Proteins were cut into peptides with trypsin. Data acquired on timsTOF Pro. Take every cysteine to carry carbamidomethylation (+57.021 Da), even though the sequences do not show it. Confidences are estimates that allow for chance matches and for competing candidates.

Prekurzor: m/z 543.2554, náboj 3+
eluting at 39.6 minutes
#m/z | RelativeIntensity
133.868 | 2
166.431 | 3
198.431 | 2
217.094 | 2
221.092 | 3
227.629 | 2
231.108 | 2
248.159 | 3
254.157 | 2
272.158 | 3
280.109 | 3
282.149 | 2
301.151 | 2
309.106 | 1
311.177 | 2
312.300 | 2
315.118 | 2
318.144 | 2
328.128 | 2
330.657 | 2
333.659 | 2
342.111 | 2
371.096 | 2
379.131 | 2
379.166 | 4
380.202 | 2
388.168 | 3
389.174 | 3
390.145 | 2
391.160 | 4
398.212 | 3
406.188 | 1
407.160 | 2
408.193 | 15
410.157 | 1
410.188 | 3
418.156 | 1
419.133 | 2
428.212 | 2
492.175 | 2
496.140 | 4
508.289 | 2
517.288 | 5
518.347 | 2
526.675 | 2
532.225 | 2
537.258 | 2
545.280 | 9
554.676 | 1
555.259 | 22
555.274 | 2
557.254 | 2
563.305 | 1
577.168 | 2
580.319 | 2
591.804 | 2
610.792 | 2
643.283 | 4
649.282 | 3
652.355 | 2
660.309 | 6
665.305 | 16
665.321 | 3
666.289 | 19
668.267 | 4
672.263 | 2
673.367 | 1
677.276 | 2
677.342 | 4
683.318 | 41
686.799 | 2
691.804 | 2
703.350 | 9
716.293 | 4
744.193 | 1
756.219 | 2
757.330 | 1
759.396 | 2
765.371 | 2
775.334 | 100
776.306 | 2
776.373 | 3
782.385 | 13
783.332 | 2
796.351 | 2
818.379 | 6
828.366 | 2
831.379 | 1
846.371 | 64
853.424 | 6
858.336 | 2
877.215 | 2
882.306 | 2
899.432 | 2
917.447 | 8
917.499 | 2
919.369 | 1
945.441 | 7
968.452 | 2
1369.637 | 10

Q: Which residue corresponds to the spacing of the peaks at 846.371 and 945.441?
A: The spacing of 99.070 matches valine (V), whose residue mass is 99.068.

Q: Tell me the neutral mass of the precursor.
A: 1626.744 Da, from (m/z − 1.00728) × 3.

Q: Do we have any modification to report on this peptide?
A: No modification to report.

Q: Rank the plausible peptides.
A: RPGSFDDAVQFCTK, probability 0.99

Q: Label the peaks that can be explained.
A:
775.334,b7
846.371,b8
683.318,y5
555.259,y4
666.289,y5-NH3
665.305,y5-H2O
408.193,y3
782.385,y6
545.280,b5
917.447,a9
945.441,b9
853.424,y7
818.379,a8
660.309,b6
517.288,a5
379.166,b7-H2O^2+
391.160,y3-NH3
643.283,b6-NH3
388.168,b7^2+
248.159,y2
398.212,b4
311.177,b3
330.657,b6^2+
828.366,b8-H2O
610.792,b11^2+
537.258,b10^2+
254.157,b2
380.202,b4-H2O
765.371,y6-NH3
968.452,y8
757.330,b7-H2O

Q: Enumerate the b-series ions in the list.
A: b2, b3, b4, b5, b6, b7, b8, b9, b10 and b11.

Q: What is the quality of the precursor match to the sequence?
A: The m/z should be 543.2560 in theory, so the error is -1.0 ppm.